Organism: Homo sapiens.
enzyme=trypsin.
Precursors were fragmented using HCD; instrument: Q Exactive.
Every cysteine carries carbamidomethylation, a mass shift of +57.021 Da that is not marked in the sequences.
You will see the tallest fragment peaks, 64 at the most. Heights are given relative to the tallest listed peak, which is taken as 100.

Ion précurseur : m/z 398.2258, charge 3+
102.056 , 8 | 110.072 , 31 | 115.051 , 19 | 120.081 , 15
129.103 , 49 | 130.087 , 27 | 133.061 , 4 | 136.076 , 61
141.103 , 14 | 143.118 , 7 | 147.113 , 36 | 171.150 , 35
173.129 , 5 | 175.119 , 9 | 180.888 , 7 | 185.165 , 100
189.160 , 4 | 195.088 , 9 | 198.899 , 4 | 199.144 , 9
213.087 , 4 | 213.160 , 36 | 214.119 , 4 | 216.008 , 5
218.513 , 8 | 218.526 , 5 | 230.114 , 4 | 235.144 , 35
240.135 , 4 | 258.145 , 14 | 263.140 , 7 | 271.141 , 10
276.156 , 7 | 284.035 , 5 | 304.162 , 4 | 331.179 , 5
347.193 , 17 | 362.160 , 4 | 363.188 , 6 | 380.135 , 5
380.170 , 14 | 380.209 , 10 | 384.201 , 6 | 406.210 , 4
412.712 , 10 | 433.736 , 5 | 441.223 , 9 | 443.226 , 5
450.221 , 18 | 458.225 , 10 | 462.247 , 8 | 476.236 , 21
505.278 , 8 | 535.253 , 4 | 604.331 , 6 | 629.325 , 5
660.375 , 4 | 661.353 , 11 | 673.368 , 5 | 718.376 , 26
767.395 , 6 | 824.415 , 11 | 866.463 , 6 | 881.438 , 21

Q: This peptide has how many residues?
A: The peptide is 9 residues long.

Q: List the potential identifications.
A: IVVYK[GG]EAEK
Match confidence: 99%
Alternative assignments: none in contention

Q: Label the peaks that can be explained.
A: 147.113 (y1), 276.156 (y2), 347.193 (y3), 476.236 (y4), 718.376 (y5), 881.438 (y6), 441.223 (y6 2+), 213.160 (b2), 129.103 (y1-H2O), 130.087 (y1-NH3), 258.145 (y2-H2O), 458.225 (y4-H2O), 185.165 (a2), 171.150 (int VV-CO), 199.144 (int VV), 235.144 (int VY-CO), 263.140 (int VY), 406.210 (int YK[GG]), 443.226 (int K[GG]EA), 505.278 (int VYK[GG]), 535.253 (int YK[GG]E), 102.056 (Imm-E), 136.076 (Imm-Y)

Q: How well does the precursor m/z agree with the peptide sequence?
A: The calculated m/z comes out at 398.2239, for an error of +4.7 ppm.